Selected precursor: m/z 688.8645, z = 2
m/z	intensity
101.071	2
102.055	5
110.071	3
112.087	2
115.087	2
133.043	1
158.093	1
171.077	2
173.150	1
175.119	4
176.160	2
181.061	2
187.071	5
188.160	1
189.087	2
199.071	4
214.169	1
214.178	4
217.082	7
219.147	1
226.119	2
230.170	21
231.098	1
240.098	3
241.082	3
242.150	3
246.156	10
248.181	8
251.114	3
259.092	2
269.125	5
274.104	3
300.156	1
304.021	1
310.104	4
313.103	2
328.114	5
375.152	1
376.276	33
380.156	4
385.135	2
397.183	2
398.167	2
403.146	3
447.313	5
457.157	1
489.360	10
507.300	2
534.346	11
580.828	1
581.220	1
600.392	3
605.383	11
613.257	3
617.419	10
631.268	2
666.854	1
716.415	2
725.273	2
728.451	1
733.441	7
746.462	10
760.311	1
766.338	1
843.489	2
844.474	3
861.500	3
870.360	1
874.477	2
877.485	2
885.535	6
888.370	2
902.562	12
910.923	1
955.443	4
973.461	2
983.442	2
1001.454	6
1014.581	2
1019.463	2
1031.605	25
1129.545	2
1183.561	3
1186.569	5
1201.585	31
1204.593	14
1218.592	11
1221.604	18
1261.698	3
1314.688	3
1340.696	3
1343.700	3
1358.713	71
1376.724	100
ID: SEGELQQASAK[TMT6plex] (secure)
Formula: C54[13C]4H98N15[15N]O22
Precursor mass error: -0.1 ppm
Cleavages seen: 9 of 10
Protein match: Golgin subfamily A member 4 (GOLGA4, Q13439)
Location: 789-799
Species: Homo sapiens
Order not shown by the fragments: S1-E2
Explained peaks:
  1376.724 p
  376.276 y1
  230.170 intact tag
  605.383 y4
  534.346 y3
  733.441 y5
  217.082 b2
  1001.454 b10
  102.055 imm. E
  447.313 y2
  199.071 b2-H2O
  274.104 b3
  403.146 b4
  861.500 y6
  844.474 y6-NH3
  716.415 y5-NH3
  973.461 a10
  189.087 a2
  385.135 b4-H2O
  843.489 y6-H2O
  983.442 b10-H2O
  101.071 imm. Q
  580.828 y9(2+)
  375.152 a4

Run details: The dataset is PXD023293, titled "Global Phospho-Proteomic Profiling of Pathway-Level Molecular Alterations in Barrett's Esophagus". Sample source (organism): Homo sapiens. The digestion used trypsin. Acquisition was done on Q Exactive HF-X. The peak lists were processed by MaxQuant, which moves fragments of known charge to their 1+ m/z.